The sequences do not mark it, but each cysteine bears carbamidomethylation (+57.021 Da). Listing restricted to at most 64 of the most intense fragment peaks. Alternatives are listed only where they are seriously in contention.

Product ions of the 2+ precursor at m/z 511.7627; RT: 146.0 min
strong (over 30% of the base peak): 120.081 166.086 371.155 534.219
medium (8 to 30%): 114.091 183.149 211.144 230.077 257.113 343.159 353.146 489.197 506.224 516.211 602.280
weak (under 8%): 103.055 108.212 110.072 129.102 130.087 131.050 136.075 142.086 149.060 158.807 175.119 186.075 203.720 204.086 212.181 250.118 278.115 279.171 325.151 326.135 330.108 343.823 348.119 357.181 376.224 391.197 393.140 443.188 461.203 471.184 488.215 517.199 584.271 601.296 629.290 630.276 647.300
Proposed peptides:
1. [+27.9949]-IDNYIPIF: fair
What each peak is: {"immonium F": 120.081, "y1": 166.086, "b3": 371.155, "b4": 534.219, "a4": 506.224, "int IP-28": 183.149, "b3-18": 353.146, "int IP": 211.144, "int DN": 230.077, "b2": 257.113, "a1": 114.091, "a3": 343.159, "b4-18": 516.211, "y3": 376.224, "immonium Y": 136.075, "int DNY": 393.140, "b5-17": 630.276, "b5": 647.300, "int NY-28": 250.118, "b5-18": 629.290, "b1": 142.086, "int NY": 278.115, "int NYI": 391.197, "y2": 279.171}

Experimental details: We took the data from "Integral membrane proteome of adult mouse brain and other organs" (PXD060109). The material is from Mus musculus. Sample details: genotype: wild type; material: forebrain; extract: integral membrane fraction (carbonate-extracted); time: adult. Protease: trypsin.